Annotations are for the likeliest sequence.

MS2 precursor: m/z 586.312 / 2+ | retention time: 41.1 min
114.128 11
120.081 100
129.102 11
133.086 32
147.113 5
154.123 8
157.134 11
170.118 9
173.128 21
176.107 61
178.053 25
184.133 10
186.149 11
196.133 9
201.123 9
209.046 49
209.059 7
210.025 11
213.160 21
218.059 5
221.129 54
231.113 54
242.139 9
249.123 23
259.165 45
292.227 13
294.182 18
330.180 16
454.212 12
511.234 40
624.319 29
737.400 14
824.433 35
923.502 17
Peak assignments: 147.113 is y1 +K, 294.182 is y2 +F, 454.212 is y3 +C[+57.0215], 511.234 is y4 +G, 624.319 is y5 +I, 737.400 is y6 +L, 824.433 is y7 +S, 923.502 is y8 +V, 249.123 is b2 +FT, 129.102 is y1-H2O, 231.113 is b2-H2O, 330.180 is b3-H2O, 221.129 is a2, 173.128 is int TV-CO, 201.123 is int TV, 218.059 is int GC[+57.0215], 120.081 is immonium F
Possible sequences:
#1 FTVSLIGC[+57.0215]FK 99%
PTMs: carbamidomethylation on C8
Chemical formula: C55H86N12O14S
Matched intensity: 58%
Bonds covered: 8 of 9
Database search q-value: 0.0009
Protein match: VWFD domain-containing protein (BOX15_Mlig026350g1, A0A267GUZ7)
Organism: Macrostomum lignano
Precursor neutral mass: 1170.609 Da

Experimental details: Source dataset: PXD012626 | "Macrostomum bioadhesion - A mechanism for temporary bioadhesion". Origin (species): Macrostomum lignano. Protease for the digest: trypsin. Instrument used: Q Exactive. Fragmentation used: HCD.